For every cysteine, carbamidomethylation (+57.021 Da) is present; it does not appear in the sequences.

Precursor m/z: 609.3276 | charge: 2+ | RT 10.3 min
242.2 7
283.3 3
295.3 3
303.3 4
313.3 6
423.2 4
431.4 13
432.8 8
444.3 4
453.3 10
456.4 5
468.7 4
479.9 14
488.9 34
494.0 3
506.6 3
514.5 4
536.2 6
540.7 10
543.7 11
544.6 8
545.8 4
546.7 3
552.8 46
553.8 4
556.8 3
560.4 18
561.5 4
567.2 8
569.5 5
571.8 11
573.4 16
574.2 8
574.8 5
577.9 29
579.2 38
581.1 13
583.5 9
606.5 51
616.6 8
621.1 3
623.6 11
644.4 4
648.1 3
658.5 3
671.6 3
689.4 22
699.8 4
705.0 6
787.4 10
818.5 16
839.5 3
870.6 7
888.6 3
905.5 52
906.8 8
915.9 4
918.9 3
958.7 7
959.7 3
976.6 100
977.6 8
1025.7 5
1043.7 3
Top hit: LKASEEEKQR, 99%
Mods: none
Formula: C50H88N16O19
Calculated monoisotopic mass: 1216.6412 Da
Precursor error: -0.4 ppm
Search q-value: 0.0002
Order not shown by the fragments: none
Ions assigned:
mz,ion
242.2,b2
295.3,b3-H2O
303.3,y2
313.3,b3
431.4,y3
453.3,y7++
479.9,y8-H2O++
488.9,y8++
552.8,y9++
560.4,y4
561.5,y4 13C
658.5,b6
689.4,y5
787.4,b7
818.5,y6
905.5,y7
976.6,y8
977.6,y8 13C
1043.7,b9

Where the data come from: Digest: trypsin. Fragment masses are of low resolution, good to about 0.5 m/z.